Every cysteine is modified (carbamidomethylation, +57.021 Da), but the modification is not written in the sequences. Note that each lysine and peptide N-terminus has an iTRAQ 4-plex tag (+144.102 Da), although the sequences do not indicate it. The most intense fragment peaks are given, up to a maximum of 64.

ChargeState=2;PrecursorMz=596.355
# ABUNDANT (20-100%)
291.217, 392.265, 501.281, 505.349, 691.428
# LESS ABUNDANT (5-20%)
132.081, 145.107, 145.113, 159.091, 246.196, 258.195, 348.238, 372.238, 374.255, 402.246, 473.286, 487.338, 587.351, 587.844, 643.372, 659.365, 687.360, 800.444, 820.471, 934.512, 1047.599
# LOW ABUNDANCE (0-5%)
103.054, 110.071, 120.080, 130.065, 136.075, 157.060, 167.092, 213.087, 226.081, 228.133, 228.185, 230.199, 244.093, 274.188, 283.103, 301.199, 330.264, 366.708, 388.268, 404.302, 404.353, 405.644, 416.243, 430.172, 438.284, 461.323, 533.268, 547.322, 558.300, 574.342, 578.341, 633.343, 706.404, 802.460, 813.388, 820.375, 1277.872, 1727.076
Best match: INEWLTK
Certainty: high, 99%
Alternatives: none found
Mods: only the fixed ones | Cleavages seen: 6 of 6 | Protein match: Caldesmon (CALD1, Q05682) | Location: 746-752 | Measured neutral mass: 1190.695 Da | Order taken from the database: none
Peak assignments: 291.22 y1; 392.27 y2; 505.35 y3; 691.43 y4; 820.47 y5; 934.51 y6; 258.20 b1; 372.24 b2; 501.28 b3; 687.36 b4; 800.44 b5; 274.19 y1-NH3; 374.26 y2-H2O; 487.34 y3-H2O; 802.46 y5-H2O; 230.20 a1; 473.29 a3; 659.37 a4; 587.35 parent-H2O^2; 587.84 parent-NH3^2; 226.08 int(NE-H2O); 244.09 int(NE); 430.17 int(NEW); 159.09 immonium W

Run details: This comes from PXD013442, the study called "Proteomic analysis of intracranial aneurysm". The biological source of the sample is Homo sapiens. Recorded for this sample: material: brain vessel tissue; groups in itraq mix: control and three intracranial aneurysm subgroups (pooled). Digestion was done with trypsin. MS instrument: LTQ Orbitrap | fragmentation: HCD.